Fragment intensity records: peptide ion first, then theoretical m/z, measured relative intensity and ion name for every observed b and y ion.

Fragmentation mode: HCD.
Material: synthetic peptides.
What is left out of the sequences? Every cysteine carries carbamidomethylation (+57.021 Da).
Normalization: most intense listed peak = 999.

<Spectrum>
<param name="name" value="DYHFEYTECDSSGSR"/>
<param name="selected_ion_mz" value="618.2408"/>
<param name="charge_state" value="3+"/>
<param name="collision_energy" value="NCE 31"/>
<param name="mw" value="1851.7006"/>
<mzs>493.24 608.26 768.29 692.27 416.16 406.20 855.33 319.17 897.34 563.22 384.65 956.38 175.12 1085.42 478.69 998.38 262.15 346.64</mzs>
<intensities>999 899 899 599 460 440 360 280 230 220 190 140 130 110 60 40 30 10</intensities>
<annotation>"y5" "y6" "y7" "b5" "b3" "y4" "b6" "y3" "y8" "b4" "y7^2" "b7" "y1" "b8" "b7^2" "y9" "y2" "b5^2"</annotation>
</Spectrum>

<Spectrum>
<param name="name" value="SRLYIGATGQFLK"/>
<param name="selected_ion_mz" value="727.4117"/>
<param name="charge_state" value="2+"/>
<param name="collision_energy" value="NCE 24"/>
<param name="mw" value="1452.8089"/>
<mzs>1194.63 1307.71 597.82 1047.56 147.11 260.20 633.37 821.45 407.27 524.28 761.43 693.39 1210.68 654.36 862.48 934.54 244.14 520.29 592.35 919.50 431.74 1097.60</mzs>
<intensities>999 999 949 809 799 689 440 410 390 340 290 280 250 240 210 210 180 170 160 160 120 120</intensities>
<annotation>"b11" "b12" "b11^2" "b10" "y1" "y2" "b5" "y8" "y3" "b10^2" "b7" "y6" "y11" "b12^2" "b8" "y9" "b2" "b4" "y5" "b9" "b8^2" "y10"</annotation>
</Spectrum>

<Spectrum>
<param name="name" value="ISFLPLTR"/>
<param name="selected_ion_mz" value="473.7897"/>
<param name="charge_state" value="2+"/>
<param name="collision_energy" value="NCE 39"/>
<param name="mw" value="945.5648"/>
<mzs>486.30 833.49 746.46 175.12 599.39 201.12 243.66 389.25 276.17 348.19</mzs>
<intensities>999 490 330 220 210 130 100 60 50 30</intensities>
<annotation>"y4" "y7" "y6" "y1" "y5" "b2" "y4^2" "y3" "y2" "b3"</annotation>
</Spectrum>

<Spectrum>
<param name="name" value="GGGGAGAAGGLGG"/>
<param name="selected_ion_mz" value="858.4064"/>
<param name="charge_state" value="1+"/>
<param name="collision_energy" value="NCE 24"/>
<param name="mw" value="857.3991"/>
<mzs>726.35 499.23 431.22 783.37 613.27 559.28 556.25 428.19 744.36 502.26 630.32 687.34 357.15 360.19 300.13 246.14 303.17</mzs>
<intensities>999 529 340 300 260 240 220 180 130 110 80 80 40 40 30 10 10</intensities>
<annotation>"b11" "b8" "y6" "b12" "b10" "y8" "b9" "b7" "y11" "y7" "y9" "y10" "b6" "y5" "b5" "y3" "y4"</annotation>
</Spectrum>

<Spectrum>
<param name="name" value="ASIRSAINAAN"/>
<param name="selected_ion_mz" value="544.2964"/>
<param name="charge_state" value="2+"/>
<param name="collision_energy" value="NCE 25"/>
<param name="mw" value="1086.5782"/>
<mzs>442.75 133.06 407.23 955.53 884.49 204.10 478.27 699.41 813.46 275.14 389.18 586.33 428.26 502.26 159.08 515.29</mzs>
<intensities>999 719 490 480 310 280 200 180 170 60 60 50 30 20 10 10</intensities>
<annotation>"b9^2" "y1" "b8^2" "b10" "b9" "y2" "b10^2" "b7" "b8" "y3" "y4" "b6" "b4" "y5" "b2" "b5"</annotation>
</Spectrum>

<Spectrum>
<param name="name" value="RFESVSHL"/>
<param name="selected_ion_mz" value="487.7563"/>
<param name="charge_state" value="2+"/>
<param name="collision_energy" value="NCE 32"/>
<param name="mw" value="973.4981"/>
<mzs>706.35 269.16 619.32 422.21 356.19 520.25 843.41 433.22 132.10 353.68 542.29 818.40</mzs>
<intensities>999 310 250 220 110 110 70 50 40 20 20 10</intensities>
<annotation>"b6" "y2" "b5" "b7^2" "y3" "b4" "b7" "b3" "y1" "b6^2" "y5" "y7"</annotation>
</Spectrum>